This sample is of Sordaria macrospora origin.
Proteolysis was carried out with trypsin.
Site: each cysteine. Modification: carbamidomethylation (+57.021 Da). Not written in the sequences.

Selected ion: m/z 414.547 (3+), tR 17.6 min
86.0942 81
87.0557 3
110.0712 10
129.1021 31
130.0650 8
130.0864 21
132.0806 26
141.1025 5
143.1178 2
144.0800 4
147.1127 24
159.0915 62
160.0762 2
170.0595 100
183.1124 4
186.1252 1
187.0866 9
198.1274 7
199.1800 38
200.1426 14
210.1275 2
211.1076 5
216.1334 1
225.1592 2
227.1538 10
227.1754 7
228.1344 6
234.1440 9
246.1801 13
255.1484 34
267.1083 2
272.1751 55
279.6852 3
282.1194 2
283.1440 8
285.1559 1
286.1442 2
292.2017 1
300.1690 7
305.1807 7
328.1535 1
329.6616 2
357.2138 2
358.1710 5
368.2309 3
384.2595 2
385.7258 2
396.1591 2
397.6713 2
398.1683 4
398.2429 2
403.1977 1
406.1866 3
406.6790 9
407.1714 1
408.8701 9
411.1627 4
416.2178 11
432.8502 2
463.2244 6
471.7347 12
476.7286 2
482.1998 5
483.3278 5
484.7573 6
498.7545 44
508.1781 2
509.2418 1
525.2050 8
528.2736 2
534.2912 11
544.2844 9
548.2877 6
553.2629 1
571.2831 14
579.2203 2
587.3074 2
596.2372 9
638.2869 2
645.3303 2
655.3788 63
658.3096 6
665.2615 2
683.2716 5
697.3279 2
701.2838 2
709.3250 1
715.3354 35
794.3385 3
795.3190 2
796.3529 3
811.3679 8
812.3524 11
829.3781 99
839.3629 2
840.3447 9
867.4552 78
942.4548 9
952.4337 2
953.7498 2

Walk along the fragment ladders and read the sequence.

The uncharged mass of the precursor at m/z 414.547 (3+) is 1240.619 Da.

Series: y; read from: C-terminus; start: water plus a proton (19.018):
y1 147.1127: +128.0949 = K
y2 234.1440: +87.0313 = S
y3 305.1807: +71.0367 = A
y5 571.2831: +266.1024 = perhaps E + H (order unknown)
y6 658.3096: +87.0265 = S
y7 715.3354: +57.0258 = G
y8 829.3781: +114.0427 = N
y9 942.4548: +113.0767 = L/I
Whole peptide (MH+) minus the last y ion: 299.17 = perhaps L/I + W (order unknown)

Result: <299.17>LNGS<266.1024>ASK, incomplete where a mass is shown. I and L are not distinguished.

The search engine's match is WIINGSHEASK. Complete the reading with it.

The gap of 299.17 is WI, calculated 299.163.
The gap of 266.1024 is HE, calculated 266.102.
Calculated mass 1240.620 Da; observed 1240.619 Da.

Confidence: very high, 99%
Fragment annotation: L/I immonium (86.0942) | N immonium (87.0557) | H immonium (110.0712) | y1-H2O (129.1021) | y1-NH3 (130.0864) | y1 (147.1127) | W immonium (159.0915) | internal-II-CO (199.1800) | y2-H2O (216.1334) | internal-II (227.1754) | internal-IN (228.1344) | y2 (234.1440) | internal-HE (267.1083) | a2 (272.1751) | internal-GSH (282.1194) | internal-ING (285.1559) | y5²⁺ (286.1442) | b2 (300.1690) | y3 (305.1807) | y6²⁺ (329.6616) | y7²⁺ (358.1710) | internal-NGSH (396.1591) | y8-H2O²⁺ (406.1866) | y8-NH3²⁺ (406.6790) | precursor-NH3³⁺ (408.8701) | internal-GSHE (411.1627) | y4-H2O (416.2178) | y9-NH3²⁺ (463.2244) | y9²⁺ (471.7347) | y10²⁺ (528.2736) | y5 (571.2831) | y6 (658.3096) | y7-H2O (697.3279) | y7 (715.3354) | y8-H2O (811.3679) | y8-NH3 (812.3524) | y8 (829.3781) | y9 (942.4548)
Probably co-isolated: GKVVVITGASGPR (3+, m/z 414.25): b4 (384.2595) | b5 (483.3278) | y6 (544.2844) | y7 (645.3303)